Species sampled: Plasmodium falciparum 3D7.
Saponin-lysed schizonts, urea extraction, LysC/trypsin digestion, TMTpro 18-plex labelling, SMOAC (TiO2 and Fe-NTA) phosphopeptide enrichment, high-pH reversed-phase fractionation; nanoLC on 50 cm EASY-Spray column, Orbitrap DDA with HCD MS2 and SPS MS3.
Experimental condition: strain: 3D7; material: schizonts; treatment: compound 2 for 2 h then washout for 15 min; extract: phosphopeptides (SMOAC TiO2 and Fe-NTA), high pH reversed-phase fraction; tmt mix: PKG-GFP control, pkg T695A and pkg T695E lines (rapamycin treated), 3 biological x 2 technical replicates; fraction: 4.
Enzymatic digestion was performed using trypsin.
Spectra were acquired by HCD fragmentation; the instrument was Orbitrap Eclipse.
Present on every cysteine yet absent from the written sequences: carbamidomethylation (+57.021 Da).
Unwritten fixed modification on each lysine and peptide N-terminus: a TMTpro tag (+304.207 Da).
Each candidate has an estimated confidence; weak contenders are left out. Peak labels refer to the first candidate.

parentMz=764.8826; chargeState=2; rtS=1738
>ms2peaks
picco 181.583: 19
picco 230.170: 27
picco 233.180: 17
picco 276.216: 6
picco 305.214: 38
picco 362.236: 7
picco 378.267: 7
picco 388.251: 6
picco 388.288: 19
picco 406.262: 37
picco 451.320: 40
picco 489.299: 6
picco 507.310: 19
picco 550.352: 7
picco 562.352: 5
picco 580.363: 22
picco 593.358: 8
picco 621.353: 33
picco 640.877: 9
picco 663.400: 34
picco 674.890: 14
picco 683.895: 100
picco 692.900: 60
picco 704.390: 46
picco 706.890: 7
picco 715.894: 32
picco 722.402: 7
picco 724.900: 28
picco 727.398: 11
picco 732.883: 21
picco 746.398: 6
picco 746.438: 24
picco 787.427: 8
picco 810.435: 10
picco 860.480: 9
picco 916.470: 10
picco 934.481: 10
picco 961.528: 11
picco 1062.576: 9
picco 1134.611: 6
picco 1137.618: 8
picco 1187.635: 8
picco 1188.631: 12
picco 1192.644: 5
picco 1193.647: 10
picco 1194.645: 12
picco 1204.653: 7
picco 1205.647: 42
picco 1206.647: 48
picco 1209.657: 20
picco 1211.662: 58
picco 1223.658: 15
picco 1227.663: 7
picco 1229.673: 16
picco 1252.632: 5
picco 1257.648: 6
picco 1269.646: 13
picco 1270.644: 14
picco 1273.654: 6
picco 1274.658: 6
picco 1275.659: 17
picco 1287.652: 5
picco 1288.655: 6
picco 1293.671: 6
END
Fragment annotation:
  451.320 y1+
  580.363 y2+
  727.398 y3+
  406.262 b1+
  507.310 b2+
  621.353 b3+
  562.352 y2-H2O+
  663.400 y3-CH4SO+
  810.435 y4-H3PO4+
  489.299 b2-H2O+
  704.390 b4-H3PO4+
  378.267 a1+
  593.358 a3+
  715.894 precursor-H3PO4++
  732.883 precursor-CH4SO++
  305.214 whole tag
Interpretation: TTNT[Phospho]M[Oxidation]EK, 0.99
Modifications: phosphorylation on T4 and oxidation on M5
Calculated monoisotopic mass: 1527.7501 Da
Intensity explained: 32%
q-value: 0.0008
From protein: Translation-enhancing factor (PF3D7_0202400, O96127)
Location: 256-262
Measured neutral mass: 1527.751 Da
Order not fixed by the main ion series: none